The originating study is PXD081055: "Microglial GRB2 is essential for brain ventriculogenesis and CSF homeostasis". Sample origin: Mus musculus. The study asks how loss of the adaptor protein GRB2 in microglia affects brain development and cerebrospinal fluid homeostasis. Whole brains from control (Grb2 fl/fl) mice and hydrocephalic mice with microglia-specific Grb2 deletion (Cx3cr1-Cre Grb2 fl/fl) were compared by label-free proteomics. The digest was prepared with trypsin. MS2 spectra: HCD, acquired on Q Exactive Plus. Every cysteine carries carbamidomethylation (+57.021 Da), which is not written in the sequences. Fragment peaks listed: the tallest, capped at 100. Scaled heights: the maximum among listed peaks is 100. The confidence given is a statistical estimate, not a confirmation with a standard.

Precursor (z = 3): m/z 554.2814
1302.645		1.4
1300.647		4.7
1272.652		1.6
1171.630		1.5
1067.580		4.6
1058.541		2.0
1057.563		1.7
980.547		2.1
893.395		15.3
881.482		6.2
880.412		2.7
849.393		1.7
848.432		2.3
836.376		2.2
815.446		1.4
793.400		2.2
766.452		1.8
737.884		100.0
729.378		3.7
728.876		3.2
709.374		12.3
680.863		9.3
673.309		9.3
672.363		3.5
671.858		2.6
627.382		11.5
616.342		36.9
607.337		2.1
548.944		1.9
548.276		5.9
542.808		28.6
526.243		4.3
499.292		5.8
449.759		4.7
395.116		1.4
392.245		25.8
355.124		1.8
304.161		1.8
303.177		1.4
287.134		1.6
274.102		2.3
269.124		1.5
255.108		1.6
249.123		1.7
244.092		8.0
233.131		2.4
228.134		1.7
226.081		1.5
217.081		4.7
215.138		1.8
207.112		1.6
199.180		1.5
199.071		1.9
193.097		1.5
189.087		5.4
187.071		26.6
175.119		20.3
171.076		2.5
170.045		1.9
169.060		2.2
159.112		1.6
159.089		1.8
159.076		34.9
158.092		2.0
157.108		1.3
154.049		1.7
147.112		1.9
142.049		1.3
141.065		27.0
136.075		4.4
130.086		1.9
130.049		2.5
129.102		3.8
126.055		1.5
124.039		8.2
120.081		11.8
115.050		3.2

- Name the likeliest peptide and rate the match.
  GEGGEFSVDRPIIER (confident, 99%)

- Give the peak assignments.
  internal-GG 115.050
immonium F 120.081
y1-H2O 157.108
y1-NH3 158.092
a2 159.076
b2-H2O 169.060
y1 175.119
b2 187.071
b3-H2O 226.081
b3 244.092
y2-NH3 287.134
y2 304.161
y6++ 392.245
y7++ 449.759
y8++ 499.292
y9++ 542.808
precursor-H2O+++ 548.276
y10-H2O++ 607.337
y10++ 616.342
y5 627.382
y11-H2O++ 671.858
y11-H2O++ M+1 672.363
y11++ 680.863
y12++ 709.374
y13-H2O++ 728.876
y13-NH3++ 729.378
y13++ 737.884
y6-NH3 766.452
y14-H2O++ 793.400
y7-NH3 881.482
y8-NH3 980.547
y9-NH3 1067.580

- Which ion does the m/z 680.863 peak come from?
  m/z: 680.863 | Ion: y11++ | Description: the last 11 residues (EFSVDRPIIER), charge 2+

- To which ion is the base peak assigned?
  The annotation at m/z 737.884 is y13++, which stands for the last 13 residues (GGEFSVDRPIIER), charge 2+.

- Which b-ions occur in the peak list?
  b2 and b3.